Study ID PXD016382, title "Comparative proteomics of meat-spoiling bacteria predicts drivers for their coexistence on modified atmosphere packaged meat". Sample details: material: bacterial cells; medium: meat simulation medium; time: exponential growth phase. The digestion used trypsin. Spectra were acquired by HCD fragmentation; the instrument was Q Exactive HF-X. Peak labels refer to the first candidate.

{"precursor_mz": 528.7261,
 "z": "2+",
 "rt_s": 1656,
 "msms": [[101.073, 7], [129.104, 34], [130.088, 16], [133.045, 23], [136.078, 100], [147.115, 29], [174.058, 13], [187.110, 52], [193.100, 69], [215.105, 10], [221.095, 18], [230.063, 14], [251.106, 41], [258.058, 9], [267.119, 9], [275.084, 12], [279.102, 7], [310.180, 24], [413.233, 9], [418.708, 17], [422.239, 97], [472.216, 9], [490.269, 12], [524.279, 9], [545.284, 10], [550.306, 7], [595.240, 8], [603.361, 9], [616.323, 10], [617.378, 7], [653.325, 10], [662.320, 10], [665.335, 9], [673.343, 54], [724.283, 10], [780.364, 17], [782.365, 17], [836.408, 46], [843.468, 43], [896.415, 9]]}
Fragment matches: 147.115 y1, 310.180 y2, 524.279 y4, 653.325 y5, 782.365 y6, 896.415 y7, 275.084 b2, 129.104 y1-H2O, 130.088 y1-NH3, 258.058 b2-NH3, 133.045 a1, 136.078 imm Y
Best candidate: C[+57.0215]NEEDVYK (near certain)
Monoisotopic mass: 1055.4230 Da
Precursor mass error: +13.9 ppm
Share of listed intensity explained: 32%
Neutral mass: 1055.438 Da